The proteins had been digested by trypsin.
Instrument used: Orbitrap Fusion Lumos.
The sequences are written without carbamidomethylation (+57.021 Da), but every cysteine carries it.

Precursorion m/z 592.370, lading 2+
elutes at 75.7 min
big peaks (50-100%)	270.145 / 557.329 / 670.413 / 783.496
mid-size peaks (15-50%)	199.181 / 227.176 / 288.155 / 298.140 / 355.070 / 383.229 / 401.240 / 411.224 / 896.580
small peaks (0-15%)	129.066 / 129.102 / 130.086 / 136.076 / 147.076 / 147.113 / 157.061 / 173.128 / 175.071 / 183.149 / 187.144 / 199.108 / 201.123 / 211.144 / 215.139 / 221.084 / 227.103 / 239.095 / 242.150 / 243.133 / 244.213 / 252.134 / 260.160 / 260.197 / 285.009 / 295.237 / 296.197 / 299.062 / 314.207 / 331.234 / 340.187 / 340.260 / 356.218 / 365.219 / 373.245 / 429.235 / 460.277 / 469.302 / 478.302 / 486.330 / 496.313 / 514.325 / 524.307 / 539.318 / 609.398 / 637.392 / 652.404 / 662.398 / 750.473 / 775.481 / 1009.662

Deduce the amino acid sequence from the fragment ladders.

At charge 2+, a precursor m/z of 592.370 gives a neutral mass of 1182.725 Da.

y ions read from the C-terminal end; the starting point is water plus a proton (19.018):
y1 147.113: +128.095 = K
y2 260.197: +113.084 = L/I
y3 331.234: +71.037 = A
y4 460.277: +129.043 = E
y5 557.329: +97.052 = P
y6 670.413: +113.084 = L/I
y7 783.496: +113.083 = L/I
y8 896.580: +113.084 = L/I
y9 1009.662: +113.082 = L/I
The whole peptide (MH+) lies 174.07 above the last y ion, matching possibly S + S

Here is the b series, read from the N-terminus and starting from a proton (1.007):
b2 175.071: +174.064 = possibly S + S
b3 288.155: +113.084 = L/I
b4 401.240: +113.085 = L/I
b5 514.325: +113.085 = L/I

These steps get as far as [174.064 Da]LLLLPEALK, leaving the gaps open. Each L may be isoleucine.

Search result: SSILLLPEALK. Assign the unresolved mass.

174.064 Da is SS, whose residues add up to 174.064.
The peptide's calculated mass is 1182.722 Da.

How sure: very strong
Ions assigned: 129.102: y1-18; 130.086: y1-17; 147.076: a2; 147.113: y1; 157.061: b2-18; 173.128: internal SI-28; 175.071: b2; 183.149: internal LP-28; 199.108: internal PE-28; 199.181: internal IL-28; 201.123: internal SI; 211.144: internal LP; 227.103: internal PE; 227.176: internal IL; 260.160: a3; 260.197: y2; 270.145: b3-18; 288.155: b3; 298.140: internal PEA; 314.207: y3-17; 331.234: y3; 340.187: internal LPE; 340.260: internal ILL; 373.245: a4; 383.229: b4-18; 401.240: b4; 411.224: internal LPEA; 460.277: y4; 486.330: a5; 496.313: b5-18; 514.325: b5; 539.318: y5-18; 557.329: y5; 609.398: b6-18; 652.404: y6-18; 670.413: y6; 783.496: y7; 896.580: y8; 1009.662: y9